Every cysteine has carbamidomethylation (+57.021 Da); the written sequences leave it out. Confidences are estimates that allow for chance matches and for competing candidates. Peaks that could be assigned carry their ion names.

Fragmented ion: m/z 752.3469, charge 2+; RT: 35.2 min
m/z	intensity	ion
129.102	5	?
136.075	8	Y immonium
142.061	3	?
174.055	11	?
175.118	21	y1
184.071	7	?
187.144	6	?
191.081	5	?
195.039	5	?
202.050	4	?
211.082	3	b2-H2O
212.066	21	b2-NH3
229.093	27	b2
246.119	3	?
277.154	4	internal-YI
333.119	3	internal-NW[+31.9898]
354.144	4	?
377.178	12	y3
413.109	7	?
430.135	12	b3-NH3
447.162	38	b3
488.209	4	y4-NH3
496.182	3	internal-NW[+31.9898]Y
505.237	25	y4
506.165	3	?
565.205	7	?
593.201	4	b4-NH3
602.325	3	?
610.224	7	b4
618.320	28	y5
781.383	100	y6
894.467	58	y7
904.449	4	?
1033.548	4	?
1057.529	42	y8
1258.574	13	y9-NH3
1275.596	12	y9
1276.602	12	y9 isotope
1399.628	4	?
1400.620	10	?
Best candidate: NNW[+31.9898]YIYIQSDR (confidence 0.90)
Mods: dioxidation on W3; Monoisotopic mass: 1502.6790 Da; Mass error: +0.2 ppm; Cleavages seen: 8 of 10; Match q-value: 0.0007

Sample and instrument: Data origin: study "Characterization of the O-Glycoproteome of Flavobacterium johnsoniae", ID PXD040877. The origin of the sample is Flavobacterium johnsoniae UW101. The sample: strain: UW101; extract: SDS-PAGE gel bands, trypsin digest. Peptides were generated by digestion with trypsin. The experiment used Orbitrap Fusion Lumos as its mass spectrometer.